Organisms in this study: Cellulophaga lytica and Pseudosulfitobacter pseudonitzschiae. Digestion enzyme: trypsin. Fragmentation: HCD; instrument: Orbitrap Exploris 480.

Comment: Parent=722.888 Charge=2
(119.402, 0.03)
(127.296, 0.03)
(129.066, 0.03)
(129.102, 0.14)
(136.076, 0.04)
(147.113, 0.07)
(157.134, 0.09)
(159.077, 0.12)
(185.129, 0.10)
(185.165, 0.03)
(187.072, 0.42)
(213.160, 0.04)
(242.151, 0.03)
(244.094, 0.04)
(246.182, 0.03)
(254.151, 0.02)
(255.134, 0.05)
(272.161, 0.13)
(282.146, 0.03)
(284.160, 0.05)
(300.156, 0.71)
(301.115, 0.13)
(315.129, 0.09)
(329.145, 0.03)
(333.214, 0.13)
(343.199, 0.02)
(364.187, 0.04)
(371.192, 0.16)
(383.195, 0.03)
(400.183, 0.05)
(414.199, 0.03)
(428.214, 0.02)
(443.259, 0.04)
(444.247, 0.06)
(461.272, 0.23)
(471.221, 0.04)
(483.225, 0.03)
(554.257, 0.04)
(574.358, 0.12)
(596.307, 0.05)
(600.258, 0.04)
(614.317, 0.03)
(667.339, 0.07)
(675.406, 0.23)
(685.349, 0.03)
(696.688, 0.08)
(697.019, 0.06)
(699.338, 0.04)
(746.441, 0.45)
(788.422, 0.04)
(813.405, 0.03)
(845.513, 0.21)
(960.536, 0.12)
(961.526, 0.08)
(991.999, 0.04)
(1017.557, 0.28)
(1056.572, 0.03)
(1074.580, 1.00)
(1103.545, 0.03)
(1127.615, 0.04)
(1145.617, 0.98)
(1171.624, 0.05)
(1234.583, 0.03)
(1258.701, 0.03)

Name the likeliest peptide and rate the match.
DAIAGGDVATIQSVK (0.99)

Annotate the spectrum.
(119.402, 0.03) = ?
(127.296, 0.03) = ?
(129.066, 0.03) = AG internal
(129.102, 0.14) = y1-H2O
(136.076, 0.04) = ?
(147.113, 0.07) = y1
(157.134, 0.09) = AI-CO internal
(159.077, 0.12) = a2
(185.129, 0.10) = AI internal
(185.165, 0.03) = ?
(187.072, 0.42) = b2
(213.160, 0.04) = ?
(242.151, 0.03) = IQ internal
(244.094, 0.04) = ?
(246.182, 0.03) = y2
(254.151, 0.02) = ?
(255.134, 0.05) = ?
(272.161, 0.13) = a3
(282.146, 0.03) = b3-H2O
(284.160, 0.05) = ?
(300.156, 0.71) = b3
(301.115, 0.13) = AGGD internal
(315.129, 0.09) = ?
(329.145, 0.03) = GGDV internal
(333.214, 0.13) = y3
(343.199, 0.02) = a4
(364.187, 0.04) = ?
(371.192, 0.16) = b4
(383.195, 0.03) = ?
(400.183, 0.05) = ?
(414.199, 0.03) = ?
(428.214, 0.02) = b5
(443.259, 0.04) = y4-H2O
(444.247, 0.06) = y4-NH3
(461.272, 0.23) = y4
(471.221, 0.04) = ?
(483.225, 0.03) = ?
(554.257, 0.04) = ?
(574.358, 0.12) = y5
(596.307, 0.05) = ?
(600.258, 0.04) = b7
(614.317, 0.03) = ?
(667.339, 0.07) = ?
(675.406, 0.23) = y6
(685.349, 0.03) = ?
(696.688, 0.08) = ?
(697.019, 0.06) = ?
(699.338, 0.04) = b8
(746.441, 0.45) = y7
(788.422, 0.04) = ?
(813.405, 0.03) = ?
(845.513, 0.21) = y8
(960.536, 0.12) = y9
(961.526, 0.08) = ?
(991.999, 0.04) = ?
(1017.557, 0.28) = y10
(1056.572, 0.03) = y11-H2O
(1074.580, 1.00) = y11
(1103.545, 0.03) = ?
(1127.615, 0.04) = y12-H2O
(1145.617, 0.98) = y12
(1171.624, 0.05) = ?
(1234.583, 0.03) = ?
(1258.701, 0.03) = y13

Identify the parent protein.
Holliday junction branch migration complex subunit RuvA (ruvA, F0RCK2, Cellulophaga lytica), residues 99 to 113.

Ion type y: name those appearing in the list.
y1, y2, y3, y4, y5, y6, y7, y8, y9, y10, y11, y12 and y13.

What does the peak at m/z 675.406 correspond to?
Ion y6 is the peak at m/z 675.406: the last 6 residues (TIQSVK), charge 1+.

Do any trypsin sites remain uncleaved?
Zero missed sites.